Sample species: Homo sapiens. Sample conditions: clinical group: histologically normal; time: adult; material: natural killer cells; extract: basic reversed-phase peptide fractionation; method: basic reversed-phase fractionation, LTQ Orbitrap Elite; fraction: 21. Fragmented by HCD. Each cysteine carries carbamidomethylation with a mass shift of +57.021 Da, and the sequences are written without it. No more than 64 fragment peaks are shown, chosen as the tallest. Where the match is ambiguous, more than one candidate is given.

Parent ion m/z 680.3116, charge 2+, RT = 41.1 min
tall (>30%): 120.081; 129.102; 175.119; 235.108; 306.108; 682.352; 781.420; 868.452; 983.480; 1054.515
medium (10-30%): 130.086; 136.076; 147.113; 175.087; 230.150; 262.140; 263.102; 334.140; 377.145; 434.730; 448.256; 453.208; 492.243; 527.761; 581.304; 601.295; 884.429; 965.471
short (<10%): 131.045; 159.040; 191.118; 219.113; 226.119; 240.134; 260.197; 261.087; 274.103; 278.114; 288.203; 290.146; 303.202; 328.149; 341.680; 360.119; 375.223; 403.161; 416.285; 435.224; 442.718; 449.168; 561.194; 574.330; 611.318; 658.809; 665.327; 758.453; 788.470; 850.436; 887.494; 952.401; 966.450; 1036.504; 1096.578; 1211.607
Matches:
* [Carbamyl]-DFADSVTKYDR [firm, 99%]
Mods: carbamylation on the N-terminus
Calculated monoisotopic mass: 1358.6103 Da
Error: -1.2 ppm
Explained intensity: 70%
Bonds covered: 10 of 10
Source protein: Unconventional myosin-If (MYO1F, O00160)
Measured neutral mass: 1358.609 Da
Residues whose order the peaks leave open: none
Matched peaks: 175.119 y(1) +R, 290.146 y(2) +D, 453.208 y(3) +Y, 581.304 y(4) +K, 682.352 y(5) +T, 341.680 y(5)^2+, 781.420 y(6) +V, 868.452 y(7) +S, 434.730 y(7)^2+, 983.480 y(8) +D, 492.243 y(8)^2+, 1054.515 y(9) +A, 527.761 y(9)^2+, 601.295 y(10)^2+ +F, 159.040 b(1) +[Carbamyl]-D, 306.108 b(2) +F, 377.145 b(3) +A, 665.327 y(5)-NH3, 850.436 y(7)-H2O, 965.471 y(8)-H2O, 966.450 y(8)-NH3, 1036.504 y(9)-H2O, 561.194 b(5)-H2O, 131.045 a(1), 278.114 a(2), 191.118 internal FA-CO, 219.113 internal FA, 230.150 internal TK, 274.103 internal ADS, 334.140 internal FAD, 120.081 immonium F, 136.076 immonium Y